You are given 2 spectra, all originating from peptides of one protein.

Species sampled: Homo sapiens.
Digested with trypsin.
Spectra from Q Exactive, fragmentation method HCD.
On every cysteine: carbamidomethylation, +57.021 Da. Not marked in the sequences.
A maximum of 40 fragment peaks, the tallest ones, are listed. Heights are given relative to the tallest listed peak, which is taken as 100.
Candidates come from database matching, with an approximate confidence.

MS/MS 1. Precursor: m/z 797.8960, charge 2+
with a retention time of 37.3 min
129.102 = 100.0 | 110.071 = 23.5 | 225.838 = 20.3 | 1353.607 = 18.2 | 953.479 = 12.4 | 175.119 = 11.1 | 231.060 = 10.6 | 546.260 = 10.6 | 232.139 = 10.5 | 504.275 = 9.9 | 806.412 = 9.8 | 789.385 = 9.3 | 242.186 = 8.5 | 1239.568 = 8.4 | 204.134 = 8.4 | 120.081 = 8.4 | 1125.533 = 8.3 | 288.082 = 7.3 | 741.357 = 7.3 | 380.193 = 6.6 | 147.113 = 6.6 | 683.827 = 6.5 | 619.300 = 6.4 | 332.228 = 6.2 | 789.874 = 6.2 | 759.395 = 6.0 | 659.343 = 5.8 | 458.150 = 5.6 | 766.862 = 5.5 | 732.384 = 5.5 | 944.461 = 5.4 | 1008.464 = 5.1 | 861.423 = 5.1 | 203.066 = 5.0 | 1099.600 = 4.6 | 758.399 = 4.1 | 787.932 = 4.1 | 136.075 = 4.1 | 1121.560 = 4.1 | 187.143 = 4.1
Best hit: LKNNGDFFIANEGR
ID confidence: almost certain
Other candidates: none found
Explained peaks: immonium F = 120.081, y1 = 175.119, y2 = 232.139, b2 = 242.186, y5 = 546.260, y6 = 659.343, y13^2 = 741.357, b7 = 789.385, y7 = 806.412, y8 = 953.479, y10 = 1125.533, y11 = 1239.568, y12 = 1353.607
Probable co-eluting peptide: DDGSTLM(ox)EIDGDKGK (2+), giving y1 = 147.113, y2 = 204.134, b2 = 231.060, b3 = 288.082, y3 = 332.228, y5 = 504.275, y6 = 619.300, y7 = 732.384, y8 = 861.423, y9 = 1008.464

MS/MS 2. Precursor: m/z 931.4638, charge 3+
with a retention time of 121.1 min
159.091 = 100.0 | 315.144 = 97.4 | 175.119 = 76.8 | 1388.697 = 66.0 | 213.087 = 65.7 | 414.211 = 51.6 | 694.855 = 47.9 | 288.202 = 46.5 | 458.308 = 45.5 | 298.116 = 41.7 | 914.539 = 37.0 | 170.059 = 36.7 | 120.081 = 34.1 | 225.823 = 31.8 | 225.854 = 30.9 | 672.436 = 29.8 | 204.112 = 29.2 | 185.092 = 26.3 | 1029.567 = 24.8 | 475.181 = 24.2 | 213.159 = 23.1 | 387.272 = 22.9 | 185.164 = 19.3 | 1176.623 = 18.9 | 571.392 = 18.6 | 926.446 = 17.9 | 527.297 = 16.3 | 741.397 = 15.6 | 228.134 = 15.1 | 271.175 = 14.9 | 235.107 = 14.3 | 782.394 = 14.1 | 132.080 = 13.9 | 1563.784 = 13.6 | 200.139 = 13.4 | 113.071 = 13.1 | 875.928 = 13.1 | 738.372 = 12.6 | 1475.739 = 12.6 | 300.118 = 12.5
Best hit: WQVLVDSITGMSSPDFDNQTLAVLR
ID confidence: almost certain
Other candidates: none found
Explained peaks: immonium F = 120.081, immonium W = 159.091, y1 = 175.119, internal SP = 185.092, internal VL-28 = 185.164, internal QV-28 = 200.139, internal PD = 213.087, internal VL = 213.159, internal QV = 228.134, y2-17 = 271.175, y2 = 288.202, b2-17 = 298.116, internal SPD = 300.118, b2 = 315.144, y3 = 387.272, b3 = 414.211, y4 = 458.308, internal PDFD = 475.181, b4 = 527.297, y5 = 571.392, y6 = 672.436, y12^2 = 694.855, y13^2 = 738.372, b6 = 741.397, y16^2 = 875.928, y8 = 914.539, y17^2 = 926.446, y9 = 1029.567, y10 = 1176.623, y12 = 1388.697, y13 = 1475.739

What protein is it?
Microspherule protein 1 (MCRS1, Q96EZ8).

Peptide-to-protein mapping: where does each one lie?
WQVLVDSITGMSSPDFDNQTLAVLR (326-350), LKNNGDFFIANEGR (396-409).

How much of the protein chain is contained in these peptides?
8%, that is 39 of 462 residues.